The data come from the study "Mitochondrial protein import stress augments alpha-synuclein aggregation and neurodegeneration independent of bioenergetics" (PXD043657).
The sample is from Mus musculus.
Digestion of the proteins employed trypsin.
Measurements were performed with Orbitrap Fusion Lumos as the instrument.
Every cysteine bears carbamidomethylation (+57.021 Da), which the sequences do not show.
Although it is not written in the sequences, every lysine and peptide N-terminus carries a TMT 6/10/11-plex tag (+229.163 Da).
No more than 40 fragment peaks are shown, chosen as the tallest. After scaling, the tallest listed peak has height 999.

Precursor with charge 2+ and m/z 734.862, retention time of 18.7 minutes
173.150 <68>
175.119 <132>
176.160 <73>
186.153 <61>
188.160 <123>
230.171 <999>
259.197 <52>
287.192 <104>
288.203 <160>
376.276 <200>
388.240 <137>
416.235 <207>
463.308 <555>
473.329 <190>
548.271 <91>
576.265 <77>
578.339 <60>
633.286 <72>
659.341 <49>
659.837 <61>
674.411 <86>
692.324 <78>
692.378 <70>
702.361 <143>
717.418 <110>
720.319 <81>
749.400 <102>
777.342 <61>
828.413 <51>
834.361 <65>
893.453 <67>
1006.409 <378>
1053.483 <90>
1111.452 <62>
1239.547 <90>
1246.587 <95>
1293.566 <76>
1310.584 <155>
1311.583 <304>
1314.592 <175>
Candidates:
- GECGSGGGDSK	very high
Modified residues: only the fixed ones | Monoisotopic mass: 1467.7030 Da | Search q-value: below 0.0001 | Measured neutral mass: 1467.709 Da | Residues the ladder does not order: none
Peak annotations: y1 376.276, y2 463.308, y3 578.339, y5 692.378, y6 749.400, y8 893.453, y9 1053.483, b1 287.192, b2 416.235, b3 576.265, b4 633.286, b5 720.319, b6 777.342, b7 834.361, b9 1006.409, a1 259.197, a2 388.240, a3 548.271, a5 692.324, cleaved tag 230.171